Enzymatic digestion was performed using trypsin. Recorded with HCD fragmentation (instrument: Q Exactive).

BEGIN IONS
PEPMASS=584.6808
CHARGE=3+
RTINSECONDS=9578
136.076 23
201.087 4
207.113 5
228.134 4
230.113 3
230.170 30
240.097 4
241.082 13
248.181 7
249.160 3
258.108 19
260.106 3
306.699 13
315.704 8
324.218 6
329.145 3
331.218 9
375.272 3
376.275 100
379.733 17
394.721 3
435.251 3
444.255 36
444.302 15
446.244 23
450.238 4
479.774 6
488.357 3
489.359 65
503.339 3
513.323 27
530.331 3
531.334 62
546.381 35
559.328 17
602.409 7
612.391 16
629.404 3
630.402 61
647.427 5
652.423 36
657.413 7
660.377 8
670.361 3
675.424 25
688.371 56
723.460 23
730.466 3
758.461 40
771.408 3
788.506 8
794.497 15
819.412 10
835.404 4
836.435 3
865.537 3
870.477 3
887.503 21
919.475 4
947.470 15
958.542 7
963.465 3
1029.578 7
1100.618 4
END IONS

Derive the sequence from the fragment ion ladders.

Charge 3+ and m/z 584.6808 put the neutral mass of the precursor at 1751.021 Da.

y series (read from the C-terminus; start 19.018, water plus a proton):
y1 376.275: +357.257 = K(+229.16)
y2 489.359: +113.084 = L/I
y3 652.423: +163.064 = Y
y4 723.460: +71.037 = A
y5 794.497: +71.037 = A
y6 865.537: +71.040 = A
Last y -> MH+ (whole peptide): 886.49 = residues left unassigned

Starting from a proton (1.007), the b series reads from the N-terminus:
b1 331.218: +330.211 = T with the terminal +229.16
b2 444.302: +113.084 = L/I
b3 531.334: +87.032 = S
b4 630.402: +99.068 = V
b5 758.461: +128.059 = Q
b6 887.503: +129.042 = E
b7 958.542: +71.039 = A
b8 1029.578: +71.036 = A
b9 1100.618: +71.040 = A
From the last b ion up to MH+ less water: 633.40 = residues left unassigned

The peptide in the match is [+229.1629]-TLSVQEAAAYLK[+229.1629], at 1751.023 Da by calculation. The mass differences alone cannot distinguish L from I.

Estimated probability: 99%
Explained peaks: imm Y (136.076) | internal-EA (201.087) | internal-VQ (228.134) | internal-QE-CO (230.113) | cleaved tag (230.170) | internal-QE-H2O (240.097) | internal-QE (258.108) | internal-QEA (329.145) | b1 (331.218) | y1 (376.275) | b2 (444.302) | y2 (489.359) | a3 (503.339) | b3-H2O (513.323) | b3 (531.334) | a4 (602.409) | b4-H2O (612.391) | b4 (630.402) | y3 (652.423) | y4 (723.460) | a5 (730.466) | b5 (758.461) | y5 (794.497) | y6 (865.537) | b6-NH3 (870.477) | b6 (887.503) | b7 (958.542) | b8 (1029.578) | b9 (1100.618)
Likely also present: [+229.1629]-TDLEM[+15.9949]QIEGLK[+229.1629]/3 at m/z 584.33, with b2 (446.244) | y3 (546.381) | b3 (559.328) | y4 (675.424) | b4 (688.371) | y5 (788.506) | b5 (835.404) | b6 (963.465)